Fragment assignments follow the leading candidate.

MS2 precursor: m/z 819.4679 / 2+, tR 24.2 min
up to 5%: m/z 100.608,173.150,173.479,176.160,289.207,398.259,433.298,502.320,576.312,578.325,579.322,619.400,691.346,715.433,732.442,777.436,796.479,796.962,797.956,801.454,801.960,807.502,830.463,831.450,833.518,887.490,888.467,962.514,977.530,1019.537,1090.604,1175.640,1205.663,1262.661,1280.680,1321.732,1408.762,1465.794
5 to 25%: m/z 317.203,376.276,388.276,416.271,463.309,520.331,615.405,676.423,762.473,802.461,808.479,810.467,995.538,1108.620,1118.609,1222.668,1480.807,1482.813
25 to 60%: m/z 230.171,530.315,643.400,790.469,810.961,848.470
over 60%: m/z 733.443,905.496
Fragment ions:
733.443 y6+
905.496 b6+
848.470 y7+
643.400 b4+
230.171 intact tag
530.315 b3+
790.469 b5+
810.961 precursor-NH3++
995.538 y8+
520.331 y3+
317.203 b1+
416.271 b2+
810.467 precursor-H2O++
615.405 a4+
376.276 y1+
1222.668 y10+
676.423 y5+
388.276 a2+
463.309 y2+
1108.620 y9+
762.473 a5+
1118.609 b9+
1019.537 b8+
289.207 a1+
619.400 y4+
962.514 b7+
831.450 y7-NH3+
502.320 a3+
1321.732 y11+
715.433 y6-H2O+
830.463 y7-H2O+
888.467 b6-NH3+
1090.604 y9-H2O+
1175.640 b10+
398.259 b2-H2O+
1262.661 b11+
977.530 y8-H2O+
887.490 b6-H2O+
Assignment: (+229.16)-SVNLFN(+0.98)GGVGSK(+229.16)
Confidence: very high
PTMs: a TMT 6/10/11-plex tag on the N-terminus, deamidation on N6 and a TMT 6/10/11-plex tag on K12
Formula: C67[13C]8H122N16[15N]2O22
Precursor error: +1.4 ppm
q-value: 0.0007
From protein: ABC transporter domain-containing protein (CHLRE_14g618400v5, A0A2K3CXR7)
Organism: Chlamydomonas reinhardtii
Measured neutral mass: 1636.921 Da
Order not shown by the fragments: none

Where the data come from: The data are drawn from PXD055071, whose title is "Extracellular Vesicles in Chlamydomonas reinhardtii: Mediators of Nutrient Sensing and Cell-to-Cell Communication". Origin (species): Chlamydomonas reinhardtii. Sample conditions: material: extracellular vesicles from culture medium. Digested with trypsin. Which instrument and fragmentation? Orbitrap Fusion and HCD.